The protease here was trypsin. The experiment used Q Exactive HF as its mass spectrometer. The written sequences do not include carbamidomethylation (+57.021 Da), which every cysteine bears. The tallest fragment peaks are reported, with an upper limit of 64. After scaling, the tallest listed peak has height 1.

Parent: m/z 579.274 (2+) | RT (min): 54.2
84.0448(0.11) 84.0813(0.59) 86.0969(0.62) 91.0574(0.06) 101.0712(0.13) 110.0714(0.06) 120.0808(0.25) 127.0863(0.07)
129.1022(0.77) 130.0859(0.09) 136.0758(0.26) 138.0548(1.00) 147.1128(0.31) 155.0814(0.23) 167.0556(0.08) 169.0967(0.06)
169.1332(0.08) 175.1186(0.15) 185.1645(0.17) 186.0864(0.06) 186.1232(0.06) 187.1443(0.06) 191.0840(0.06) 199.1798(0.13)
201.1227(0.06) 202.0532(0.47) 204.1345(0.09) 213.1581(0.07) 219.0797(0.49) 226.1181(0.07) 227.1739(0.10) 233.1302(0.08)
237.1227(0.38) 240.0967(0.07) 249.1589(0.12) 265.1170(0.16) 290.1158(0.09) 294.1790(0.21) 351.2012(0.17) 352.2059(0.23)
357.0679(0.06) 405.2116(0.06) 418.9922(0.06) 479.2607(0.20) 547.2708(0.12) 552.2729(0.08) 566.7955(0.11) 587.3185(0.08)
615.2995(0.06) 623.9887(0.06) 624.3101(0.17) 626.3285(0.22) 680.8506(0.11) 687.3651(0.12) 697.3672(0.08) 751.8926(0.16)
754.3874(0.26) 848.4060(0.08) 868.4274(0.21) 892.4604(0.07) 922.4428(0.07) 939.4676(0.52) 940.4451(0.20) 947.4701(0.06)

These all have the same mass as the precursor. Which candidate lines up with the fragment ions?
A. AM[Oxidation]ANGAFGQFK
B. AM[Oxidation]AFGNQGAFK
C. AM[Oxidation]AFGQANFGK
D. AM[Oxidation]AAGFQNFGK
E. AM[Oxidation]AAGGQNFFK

A = AM[Oxidation]ANGAFGQFK. Ion types: b and y; matched: 10 for A, 6 for B, 7 for C, 7 for D and 6 for E.

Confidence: very strong
Ion assignments: 84.04 -> immonium Q-NH3; 84.08 -> immonium K-NH3; 101.07 -> immonium Q; 120.08 -> immonium F; 129.10 -> y1-H2O; 130.09 -> y1-NH3; 147.11 -> y1; 155.08 -> b2-CH4SO; 191.08 -> a2; 219.08 -> b2; 226.12 -> b3-CH4SO; 290.12 -> b3; 294.18 -> y2; 405.21 -> y3-NH3; 479.26 -> y4; 547.27 -> precursor-CH4SO(2+); 626.33 -> y5; 697.37 -> y6; 754.39 -> y7; 868.43 -> y8; 922.44 -> y9-NH3; 939.47 -> y9